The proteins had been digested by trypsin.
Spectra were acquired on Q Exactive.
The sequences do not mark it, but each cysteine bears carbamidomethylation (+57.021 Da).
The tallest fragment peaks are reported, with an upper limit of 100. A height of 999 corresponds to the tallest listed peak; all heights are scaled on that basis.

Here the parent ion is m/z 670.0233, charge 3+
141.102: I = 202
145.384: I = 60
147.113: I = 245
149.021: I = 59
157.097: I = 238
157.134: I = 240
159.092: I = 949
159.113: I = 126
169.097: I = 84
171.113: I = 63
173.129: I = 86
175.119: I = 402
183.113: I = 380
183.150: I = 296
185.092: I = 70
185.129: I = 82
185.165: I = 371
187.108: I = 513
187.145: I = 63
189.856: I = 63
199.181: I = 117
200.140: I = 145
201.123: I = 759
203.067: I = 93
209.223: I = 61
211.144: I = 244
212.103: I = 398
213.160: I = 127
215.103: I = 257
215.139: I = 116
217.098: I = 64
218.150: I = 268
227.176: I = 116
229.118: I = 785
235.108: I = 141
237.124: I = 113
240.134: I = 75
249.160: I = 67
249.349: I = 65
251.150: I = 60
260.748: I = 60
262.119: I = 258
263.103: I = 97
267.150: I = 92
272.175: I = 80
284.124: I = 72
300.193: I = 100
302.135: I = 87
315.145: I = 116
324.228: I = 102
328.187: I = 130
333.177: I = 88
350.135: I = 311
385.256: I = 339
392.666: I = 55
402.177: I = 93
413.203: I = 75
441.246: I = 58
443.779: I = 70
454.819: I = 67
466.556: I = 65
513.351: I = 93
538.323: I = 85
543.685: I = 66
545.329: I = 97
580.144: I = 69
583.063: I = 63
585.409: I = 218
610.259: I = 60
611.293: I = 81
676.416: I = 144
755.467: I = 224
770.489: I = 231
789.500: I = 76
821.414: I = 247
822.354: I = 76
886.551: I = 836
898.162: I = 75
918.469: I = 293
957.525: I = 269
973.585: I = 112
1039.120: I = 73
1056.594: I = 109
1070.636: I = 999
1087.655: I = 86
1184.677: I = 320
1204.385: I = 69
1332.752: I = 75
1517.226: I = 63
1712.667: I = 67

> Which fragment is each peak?
ion	m/z
y1+	147.11
y2+	218.15
y3+	333.18
y5+	545.33
y7+	755.47
y9+	957.53
y10+	1056.59
b3+	212.10
b6+	611.29
y2-H2O+	200.14
y2-NH3+	201.12
b8-NH3+	822.35
int. VDS-H2O	284.12
int. VDS	302.14
int. PII	324.23
int. IVD	328.19
int. DSPI	413.20
int. VNNI	441.25
int. PIIVD	538.32
W immonium	159.09

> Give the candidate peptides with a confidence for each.
GGPNWVNNIVDSPIIVDAK [almost certain]

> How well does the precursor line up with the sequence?
From the calculated m/z, 670.0215, an error of +2.8 ppm follows.

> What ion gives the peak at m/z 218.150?
You are looking at y2+ at m/z 218.150, which corresponds to the last 2 residues (AK), charge 1+.

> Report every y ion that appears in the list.
y1, y2, y3, y5, y7, y9 and y10.